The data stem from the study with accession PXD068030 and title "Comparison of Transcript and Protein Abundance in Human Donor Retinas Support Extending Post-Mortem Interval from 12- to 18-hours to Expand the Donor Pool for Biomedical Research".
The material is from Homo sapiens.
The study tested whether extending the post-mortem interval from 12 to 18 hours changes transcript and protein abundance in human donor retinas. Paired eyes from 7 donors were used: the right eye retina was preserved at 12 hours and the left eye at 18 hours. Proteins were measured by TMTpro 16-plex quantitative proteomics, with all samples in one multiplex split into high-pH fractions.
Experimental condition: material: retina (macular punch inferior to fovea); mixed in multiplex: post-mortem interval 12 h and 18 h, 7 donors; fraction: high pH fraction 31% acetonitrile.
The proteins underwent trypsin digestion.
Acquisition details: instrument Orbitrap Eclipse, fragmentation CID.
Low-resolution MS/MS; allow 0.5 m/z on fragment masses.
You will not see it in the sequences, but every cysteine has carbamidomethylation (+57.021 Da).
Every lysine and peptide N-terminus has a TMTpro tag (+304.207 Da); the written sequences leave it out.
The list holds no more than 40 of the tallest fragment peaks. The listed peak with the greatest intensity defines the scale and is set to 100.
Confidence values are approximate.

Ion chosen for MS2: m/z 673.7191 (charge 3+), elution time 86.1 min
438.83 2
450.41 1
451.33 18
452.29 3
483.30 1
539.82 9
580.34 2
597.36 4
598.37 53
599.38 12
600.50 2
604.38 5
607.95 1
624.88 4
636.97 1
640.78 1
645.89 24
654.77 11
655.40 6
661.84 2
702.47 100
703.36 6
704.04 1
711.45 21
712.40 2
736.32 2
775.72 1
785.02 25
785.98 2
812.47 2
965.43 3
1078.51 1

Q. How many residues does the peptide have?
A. Length: 12 residues.

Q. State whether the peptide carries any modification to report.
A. No modifications to list.

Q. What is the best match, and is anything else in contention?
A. CTGLTQIETLFK
How sure: 99%

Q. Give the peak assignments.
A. 702.47 b10-H2O(2+); 598.37 y2; 785.02 b11(2+); 645.89 b9-H2O(2+); 711.45 y3; 451.33 y1; 599.38 y2 isotope; 654.77 b9(2+); 539.82 b7(2+); 604.38 b8(2+); 452.29 y1 isotope; 965.43 b6; 712.40 y3 isotope; 580.34 y2-H2O; 812.47 y4; 736.32 b4; 1078.51 b7

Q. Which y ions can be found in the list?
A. y1, y2, y3 and y4.

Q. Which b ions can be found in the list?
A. b4, b6, b7, b8, b9 and b11.

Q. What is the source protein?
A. Creatine kinase B-type (CKB, P12277), residues 254 to 265.